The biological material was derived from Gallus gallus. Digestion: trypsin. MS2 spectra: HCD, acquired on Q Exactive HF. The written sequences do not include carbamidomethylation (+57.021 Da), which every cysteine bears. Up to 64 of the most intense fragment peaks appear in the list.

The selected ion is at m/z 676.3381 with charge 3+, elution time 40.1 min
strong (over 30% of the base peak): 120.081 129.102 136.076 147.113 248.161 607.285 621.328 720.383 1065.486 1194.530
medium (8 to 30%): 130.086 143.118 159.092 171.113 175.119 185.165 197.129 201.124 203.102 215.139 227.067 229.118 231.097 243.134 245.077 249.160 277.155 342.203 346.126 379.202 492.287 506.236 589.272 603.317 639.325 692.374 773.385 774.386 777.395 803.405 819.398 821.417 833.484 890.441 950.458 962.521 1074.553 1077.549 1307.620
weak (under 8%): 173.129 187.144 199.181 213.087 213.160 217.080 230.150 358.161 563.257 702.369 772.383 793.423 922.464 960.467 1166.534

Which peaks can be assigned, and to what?
y1 +K at 147.113, y2 +T at 248.161, y3 +M at 379.202, y4 +L at 492.287, y5 +E at 621.328, y7 +LV at 833.484, y8 +E at 962.521, y9 +D at 1077.549, b4 at 506.236, b5 +T at 607.285, b7 +IT at 821.417, b8 +E at 950.458, b9 +D at 1065.486, b10 +E at 1194.530, b11 +L at 1307.620, y1-H2O at 129.102, y1-NH3 at 130.086, y2-H2O at 230.150, y5-H2O at 603.317, b5-H2O at 589.272, b7-H2O at 803.405, a7 at 793.423, a8 at 922.464, a10 at 1166.534, int. LV-CO at 185.165, int. TI-CO at 187.144, int. TI-H2O at 197.129, int. VE-CO at 201.124, int. TE-CO at 203.102, int. TE-H2O at 213.087, int. LV at 213.160, int. TI at 215.139, int. DT at 217.080, int. ED-H2O at 227.067, int. VE at 229.118, int. TE at 231.097, int. EL at 243.134, int. ED at 245.077, int. ELV at 342.203, int. TED at 346.126, int. DEL at 358.161, F immonium at 120.081

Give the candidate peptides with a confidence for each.
1. FRSDTITEDELVELMTK, near certain, 99%